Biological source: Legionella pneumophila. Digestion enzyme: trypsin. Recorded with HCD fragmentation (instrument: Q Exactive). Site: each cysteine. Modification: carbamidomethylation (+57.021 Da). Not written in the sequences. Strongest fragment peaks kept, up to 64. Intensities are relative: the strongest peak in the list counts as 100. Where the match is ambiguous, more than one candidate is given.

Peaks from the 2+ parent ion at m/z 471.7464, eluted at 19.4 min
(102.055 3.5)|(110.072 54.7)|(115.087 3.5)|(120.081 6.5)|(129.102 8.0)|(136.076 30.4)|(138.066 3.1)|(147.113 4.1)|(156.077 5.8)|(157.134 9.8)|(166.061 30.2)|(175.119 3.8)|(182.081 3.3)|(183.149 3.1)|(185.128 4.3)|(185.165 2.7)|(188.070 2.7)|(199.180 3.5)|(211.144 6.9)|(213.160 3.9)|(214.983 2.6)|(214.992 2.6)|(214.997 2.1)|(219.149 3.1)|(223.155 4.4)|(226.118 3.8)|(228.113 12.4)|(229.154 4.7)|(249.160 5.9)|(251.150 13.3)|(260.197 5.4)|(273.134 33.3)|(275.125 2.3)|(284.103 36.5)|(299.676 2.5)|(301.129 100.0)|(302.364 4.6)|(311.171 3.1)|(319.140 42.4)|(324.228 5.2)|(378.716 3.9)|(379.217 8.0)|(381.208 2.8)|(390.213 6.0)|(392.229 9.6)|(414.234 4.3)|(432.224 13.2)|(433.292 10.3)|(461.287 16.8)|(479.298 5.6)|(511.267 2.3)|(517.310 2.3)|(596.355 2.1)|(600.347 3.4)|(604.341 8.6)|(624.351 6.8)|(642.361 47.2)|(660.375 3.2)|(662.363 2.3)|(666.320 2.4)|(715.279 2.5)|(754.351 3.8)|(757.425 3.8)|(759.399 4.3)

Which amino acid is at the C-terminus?
Residue: tyrosine (Y).

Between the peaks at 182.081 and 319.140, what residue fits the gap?
Gap of 137.059 observed, consistent with residue mass 137.059 for histidine (H).

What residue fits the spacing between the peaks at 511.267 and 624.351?
The interval measures 113.084 and matches leucine or isoleucine (L/I), residue mass 113.084.

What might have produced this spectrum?
YHPILHY
Estimated confidence: 95%

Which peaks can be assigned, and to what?
301.129 = b2, 110.072 = immonium H, 642.361 = y5, 319.140 = y2, 273.134 = a2, 136.076 = immonium Y, 461.287 = internal HPIL, 251.150 = internal LH, 432.224 = y3, 211.144 = internal PI, 624.351 = b5, 390.213 = y6^2+, 324.228 = internal PIL, 223.155 = internal LH-28, 182.081 = y1, 183.149 = internal PI-28, 381.208 = b6^2+, 511.267 = b4, 596.355 = a5

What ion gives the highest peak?
Assignment for m/z 301.129: b2, i.e. the first 2 residues (YH), charge 1+.

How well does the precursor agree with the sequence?
Using the theoretical m/z of 471.7452, one obtains an error of +2.4 ppm.

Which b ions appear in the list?
b2, b4, b5 and b6.